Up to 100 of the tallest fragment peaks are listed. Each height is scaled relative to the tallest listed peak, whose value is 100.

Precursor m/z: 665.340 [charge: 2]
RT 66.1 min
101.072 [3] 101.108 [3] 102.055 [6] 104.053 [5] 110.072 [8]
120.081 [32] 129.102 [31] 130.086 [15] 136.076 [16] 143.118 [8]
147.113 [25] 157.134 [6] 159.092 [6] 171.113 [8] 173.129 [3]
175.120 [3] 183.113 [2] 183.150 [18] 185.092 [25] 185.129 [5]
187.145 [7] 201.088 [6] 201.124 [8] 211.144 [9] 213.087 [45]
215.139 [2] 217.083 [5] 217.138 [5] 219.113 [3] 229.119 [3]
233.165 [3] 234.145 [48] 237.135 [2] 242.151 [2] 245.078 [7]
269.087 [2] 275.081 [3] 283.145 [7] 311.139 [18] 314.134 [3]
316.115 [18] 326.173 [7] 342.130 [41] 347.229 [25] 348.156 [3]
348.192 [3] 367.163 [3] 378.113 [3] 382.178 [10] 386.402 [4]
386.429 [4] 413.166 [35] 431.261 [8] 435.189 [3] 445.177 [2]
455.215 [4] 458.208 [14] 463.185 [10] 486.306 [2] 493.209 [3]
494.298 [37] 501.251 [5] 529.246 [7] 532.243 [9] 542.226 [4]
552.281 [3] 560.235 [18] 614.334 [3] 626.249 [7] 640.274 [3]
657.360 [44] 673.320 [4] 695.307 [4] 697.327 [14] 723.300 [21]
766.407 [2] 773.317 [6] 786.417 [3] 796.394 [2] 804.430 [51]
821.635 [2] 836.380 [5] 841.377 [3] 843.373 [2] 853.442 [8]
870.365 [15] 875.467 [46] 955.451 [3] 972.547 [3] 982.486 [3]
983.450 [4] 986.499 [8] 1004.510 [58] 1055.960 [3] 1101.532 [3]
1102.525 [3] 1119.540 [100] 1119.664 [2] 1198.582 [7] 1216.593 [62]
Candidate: LPDEAFYFLSK
Estimated probability: 0.99
Not ruled out: none in contention
PTMs: none; Monoisotopic mass: 1328.6653 Da
Ions assigned:
- 147.113: y1
- 234.145: y2
- 347.229: y3
- 494.298: y4
- 657.360: y5
- 804.430: y6
- 875.467: y7
- 1004.510: y8
- 1119.540: y9
- 1216.593: y10
- 211.144: b2
- 326.173: b3
- 455.215: b4
- 673.320: b6
- 836.380: b7
- 983.450: b8
- 129.102: y1-H2O
- 130.086: y1-NH3
- 786.417: y6-H2O
- 986.499: y8-H2O
- 1101.532: y9-H2O
- 1198.582: y10-H2O
- 183.150: a2
- 955.451: a8
- 173.129: int. LS-CO
- 183.113: int. LS-H2O
- 185.092: int. PD-CO
- 201.088: int. EA
- 201.124: int. LS
- 213.087: int. PD
- 217.083: int. DE-CO
- 219.113: int. AF
- 245.078: int. DE
- 283.145: int. FY-CO
- 311.139: int. FY
- 316.115: int. DEA
- 342.130: int. PDE
- 348.156: int. EAF
- 348.192: int. FLS
- 382.178: int. AFY
- 413.166: int. PDEA
- 458.208: int. FYF
- 463.185: int. DEAF
- 529.246: int. AFYF
- 560.235: int. PDEAF
- 723.300: int. PDEAFY
- 101.108: imm. K
- 102.055: imm. E
- 120.081: imm. F
- 136.076: imm. Y

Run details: Sample conditions: organism: Treponema phagedenis; material: cell pellet. Proteins were proteolysed with trypsin. Which instrument? Q Exactive.